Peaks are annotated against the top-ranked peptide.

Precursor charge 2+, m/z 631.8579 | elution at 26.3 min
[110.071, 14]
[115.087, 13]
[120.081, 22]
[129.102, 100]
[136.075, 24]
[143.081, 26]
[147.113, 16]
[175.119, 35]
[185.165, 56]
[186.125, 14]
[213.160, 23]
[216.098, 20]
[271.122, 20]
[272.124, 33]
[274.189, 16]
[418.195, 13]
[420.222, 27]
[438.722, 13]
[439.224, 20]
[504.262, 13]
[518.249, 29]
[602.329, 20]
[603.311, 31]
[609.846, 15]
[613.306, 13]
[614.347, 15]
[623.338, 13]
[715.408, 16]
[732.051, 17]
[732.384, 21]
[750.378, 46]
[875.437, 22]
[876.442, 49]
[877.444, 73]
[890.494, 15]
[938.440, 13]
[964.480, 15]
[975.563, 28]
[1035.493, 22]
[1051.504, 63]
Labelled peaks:
| m/z | ion |
|---|---|
| 120.08 | imm(F) |
| 175.12 | y1 |
| 271.12 | b2-NH3 |
| 418.20 | b3-NH3 |
| 602.33 | y6 |
| 623.34 | prec-NH3^2+ |
| 715.41 | y7 |
| 890.49 | b8 |
| 975.56 | y9 |
Best candidate: MRFLITAGPTR (prob. 0.99)
Modifications: none
Elemental formula: C56H95N17O14S
Error: +3.7 ppm
Matched intensity: 17%
Bond coverage: 5 of 10
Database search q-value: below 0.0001
Source protein: Phosphopantothenate--cysteine ligase (Amuc_0471, B2UNT9)
Location: 4-14
Organism: Akkermansia muciniphila
Likely interfering peptide: VISDVFGADAAAK, charge 2, m/z 632.33; its peaks: y1 147.11, b2 213.16, y7 603.31, y8 750.38, y10 964.48, y11 1051.50

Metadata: The analysed material came from Akkermansia muciniphila ATCC BAA-835. Sample details: strain: MucT (ATCC BAA-835); material: cells; medium: basal medium; treatment: vehicle control; time: 12 h. The proteins were cleaved with trypsin. The instrument in this experiment was Orbitrap Exploris 480; ions were fragmented by HCD.